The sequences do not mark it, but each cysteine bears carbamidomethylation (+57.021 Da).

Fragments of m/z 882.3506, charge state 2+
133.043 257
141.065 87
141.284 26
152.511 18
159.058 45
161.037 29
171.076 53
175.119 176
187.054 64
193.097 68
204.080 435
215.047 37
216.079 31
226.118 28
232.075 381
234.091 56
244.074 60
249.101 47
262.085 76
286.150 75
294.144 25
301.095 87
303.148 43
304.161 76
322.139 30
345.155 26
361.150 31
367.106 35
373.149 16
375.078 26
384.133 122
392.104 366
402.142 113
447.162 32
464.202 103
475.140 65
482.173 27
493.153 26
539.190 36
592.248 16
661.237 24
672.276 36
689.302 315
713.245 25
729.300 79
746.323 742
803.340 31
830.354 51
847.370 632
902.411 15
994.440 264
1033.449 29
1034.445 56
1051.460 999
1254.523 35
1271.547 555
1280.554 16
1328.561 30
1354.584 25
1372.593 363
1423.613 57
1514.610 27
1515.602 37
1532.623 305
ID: no reliable match
Neutral mass: 1762.687 Da

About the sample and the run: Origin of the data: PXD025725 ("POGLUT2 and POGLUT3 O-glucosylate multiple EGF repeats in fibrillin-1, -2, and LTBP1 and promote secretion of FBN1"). The origin of the sample is Homo sapiens. Purified proteins reduced (TCEP/urea), alkylated with iodoacetamide, trypsin digested, ZipTip C18 desalted; nano-LC on EasySpray PepMap C18, 30 min gradient, Q Exactive positive mode, top-10 HCD DDA. The sample: strain: HEK293T; material: recombinant protein purified from conditioned medium; genotype: wild type; protein: FBN1 N-terminal fragment. The protein sample was treated with trypsin for digestion. Instrument: Q Exactive, HCD.